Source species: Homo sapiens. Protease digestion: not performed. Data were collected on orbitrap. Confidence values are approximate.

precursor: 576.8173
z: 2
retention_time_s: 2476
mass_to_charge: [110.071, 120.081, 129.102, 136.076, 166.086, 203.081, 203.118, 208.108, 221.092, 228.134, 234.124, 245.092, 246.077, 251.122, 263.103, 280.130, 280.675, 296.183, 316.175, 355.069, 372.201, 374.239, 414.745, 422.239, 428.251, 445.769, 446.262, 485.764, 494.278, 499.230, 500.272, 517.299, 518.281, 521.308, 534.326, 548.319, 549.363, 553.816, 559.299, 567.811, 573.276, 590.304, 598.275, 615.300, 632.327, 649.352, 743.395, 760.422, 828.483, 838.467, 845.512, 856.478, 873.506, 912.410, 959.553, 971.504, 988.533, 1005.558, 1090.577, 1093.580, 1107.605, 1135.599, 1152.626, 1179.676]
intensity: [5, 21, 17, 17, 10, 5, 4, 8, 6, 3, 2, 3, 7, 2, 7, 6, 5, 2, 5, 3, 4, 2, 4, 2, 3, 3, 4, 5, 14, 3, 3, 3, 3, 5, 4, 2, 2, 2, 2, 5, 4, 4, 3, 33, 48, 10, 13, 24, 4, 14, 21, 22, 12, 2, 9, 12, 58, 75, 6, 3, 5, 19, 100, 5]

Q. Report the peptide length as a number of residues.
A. Residue count: 9.

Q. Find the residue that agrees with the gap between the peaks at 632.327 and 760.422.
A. The peaks are 128.095 apart, matching lysine (K) with residue mass 128.095.

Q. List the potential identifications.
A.
- RRFGDKLNF [99%]

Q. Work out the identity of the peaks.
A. 120.081 [immonium F], 166.086 [y1], 263.103 [y2-17], 280.130 [y2], 296.183 [b2-17], 372.201 [b6-17^2], 428.251 [b7-18^2], 485.764 [b8-17^2], 494.278 [b8^2], 500.272 [b4-17], 517.299 [b4], 521.308 [y4], 567.811 [p-18^2], 615.300 [b5-17], 632.327 [b5], 743.395 [b6-17], 760.422 [b6], 845.512 [a7], 856.478 [b7-17], 873.506 [b7], 1152.626 [p]

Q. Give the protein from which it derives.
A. Phorbol-12-myristate-13-acetate-induced protein 1 (PMAIP1, Q13794), residues 30 to 38.

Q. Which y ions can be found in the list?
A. y1, y2 and y4.

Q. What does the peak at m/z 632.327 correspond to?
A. m/z 632.327 represents b5, namely the first 5 residues (RRFGD), charge 1+.